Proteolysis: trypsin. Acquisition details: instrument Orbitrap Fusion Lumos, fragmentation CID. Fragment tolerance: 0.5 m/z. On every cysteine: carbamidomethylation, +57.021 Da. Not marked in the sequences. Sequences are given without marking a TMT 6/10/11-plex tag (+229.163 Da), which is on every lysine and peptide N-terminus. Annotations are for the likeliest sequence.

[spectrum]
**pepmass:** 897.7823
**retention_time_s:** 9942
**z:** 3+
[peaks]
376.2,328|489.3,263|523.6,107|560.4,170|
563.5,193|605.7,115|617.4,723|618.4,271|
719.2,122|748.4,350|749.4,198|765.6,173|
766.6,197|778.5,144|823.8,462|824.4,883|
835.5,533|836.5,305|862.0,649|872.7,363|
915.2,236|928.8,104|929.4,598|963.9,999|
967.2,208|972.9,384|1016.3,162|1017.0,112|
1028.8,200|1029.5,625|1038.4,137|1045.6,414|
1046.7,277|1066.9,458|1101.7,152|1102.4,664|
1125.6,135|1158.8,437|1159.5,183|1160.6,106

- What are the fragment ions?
  376.2 = y1 | 489.3 = y2 | 560.4 = y3 | 617.4 = y4 | 748.4 = y5 | 835.5 = y6 | 1045.6 = y8 | 523.6 = y8++ | 963.9 = y16++ | 765.6 = b4 | 563.5 = b8++ | 823.8 = b12++ | 872.7 = b13++ | 929.4 = b14++ | 972.9 = b15++ | 1038.4 = b16++ | 1066.9 = b17++ | 1102.4 = b18++ | 1158.8 = b19++ | 1028.8 = b16-H2O++ | 1125.6 = y18++ or b8 | 618.4 = y4 iso1 | 749.4 = y5 iso1 | 836.5 = y6 iso1 | 1046.7 = y8 iso1

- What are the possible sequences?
  VIWHGMGDSCCNPLSMGAIK (prob. 99%)

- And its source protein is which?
  Palmitoyl-protein thioesterase 1 (PPT1, P50897), residues 36 to 55.